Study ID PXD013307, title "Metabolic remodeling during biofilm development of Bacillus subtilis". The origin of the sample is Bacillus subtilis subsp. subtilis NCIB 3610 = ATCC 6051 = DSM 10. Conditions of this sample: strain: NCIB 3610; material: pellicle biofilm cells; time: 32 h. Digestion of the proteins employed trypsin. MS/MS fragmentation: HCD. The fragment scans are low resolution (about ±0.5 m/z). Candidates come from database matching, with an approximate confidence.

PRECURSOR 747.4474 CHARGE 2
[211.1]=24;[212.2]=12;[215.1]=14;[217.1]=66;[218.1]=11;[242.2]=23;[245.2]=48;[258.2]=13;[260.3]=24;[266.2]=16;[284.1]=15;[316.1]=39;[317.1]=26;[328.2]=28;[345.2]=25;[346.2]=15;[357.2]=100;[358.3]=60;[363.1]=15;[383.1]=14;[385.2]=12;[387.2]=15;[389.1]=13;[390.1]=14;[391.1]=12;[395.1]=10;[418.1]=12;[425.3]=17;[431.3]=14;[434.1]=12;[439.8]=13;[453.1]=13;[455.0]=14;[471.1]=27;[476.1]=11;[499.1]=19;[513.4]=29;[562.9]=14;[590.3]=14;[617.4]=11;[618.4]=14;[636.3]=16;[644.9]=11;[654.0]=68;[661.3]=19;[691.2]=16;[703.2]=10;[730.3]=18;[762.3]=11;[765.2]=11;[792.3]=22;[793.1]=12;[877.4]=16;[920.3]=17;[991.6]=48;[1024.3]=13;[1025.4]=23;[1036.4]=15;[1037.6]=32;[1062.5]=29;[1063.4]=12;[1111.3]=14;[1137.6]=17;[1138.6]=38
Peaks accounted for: y2 = 260.3, y3 = 357.2, y5 = 617.4, y6 = 730.3, b2 = 242.2, b4 = 499.1, b5 = 636.3, b7 = 877.4, b8 = 1024.3, b9 = 1137.6
Peptide call: KLEQHQLFIPLK
Conf.: very high, 98%
Could also be: none
Modifications: none
Chemical formula: C71H116N18O17
Precursor mass error: +2.5 ppm
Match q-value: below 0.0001
Precursor neutral mass: 1492.880 Da